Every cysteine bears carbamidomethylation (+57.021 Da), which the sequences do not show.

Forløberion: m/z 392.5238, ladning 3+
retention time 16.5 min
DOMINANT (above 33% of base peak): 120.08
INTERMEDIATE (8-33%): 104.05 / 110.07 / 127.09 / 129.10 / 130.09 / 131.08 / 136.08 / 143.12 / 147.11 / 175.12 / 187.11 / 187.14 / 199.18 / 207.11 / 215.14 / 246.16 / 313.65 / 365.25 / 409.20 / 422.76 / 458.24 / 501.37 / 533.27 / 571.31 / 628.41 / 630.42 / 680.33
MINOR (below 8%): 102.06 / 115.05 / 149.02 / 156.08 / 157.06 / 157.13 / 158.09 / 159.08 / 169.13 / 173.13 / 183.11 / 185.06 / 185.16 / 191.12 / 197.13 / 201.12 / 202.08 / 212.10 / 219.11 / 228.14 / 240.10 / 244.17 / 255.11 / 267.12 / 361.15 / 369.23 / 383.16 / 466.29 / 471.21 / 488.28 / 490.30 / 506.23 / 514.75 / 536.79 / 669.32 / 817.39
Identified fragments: 175.12 (y1) | 246.16 (y2) | 533.27 (y5) | 680.33 (y6) | 817.39 (y7) | 409.20 (y7++) | 514.75 (y9++) | 158.09 (y1-NH3) | 506.23 (y9-NH3++) | 102.06 (imm E) | 110.07 (imm H) | 120.08 (imm F)
Call: FPNHFSEAAR, confident, 99%
Modified residues: none; Formula: C53H74N16O15; Calculated monoisotopic mass: 1174.5520 Da; Precursor mass error: -2.0 ppm; Cleavages seen: 6 of 9; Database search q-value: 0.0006; Precursor neutral mass: 1174.550 Da

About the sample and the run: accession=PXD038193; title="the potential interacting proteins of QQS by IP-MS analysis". The sample was sourced from Arabidopsis thaliana. The study looks for proteins that interact with QQS in Arabidopsis anthers at flower stages 12-15. Anthers from plants overexpressing tagged QQS (35S:QQS-Flag or 35S:QQS-GFP) and from wild type were immunoprecipitated with anti-FLAG or anti-GFP and analysed by MS. Wild type serves as the background control for each tag. Experimental condition: material: anthers; time: flower stage 12-15; genotype: QQS overexpression (35S:QQS-GFP); extract: anti-GFP immunoprecipitation. The protease here was trypsin. Run on LTQ, fragmented with HCD.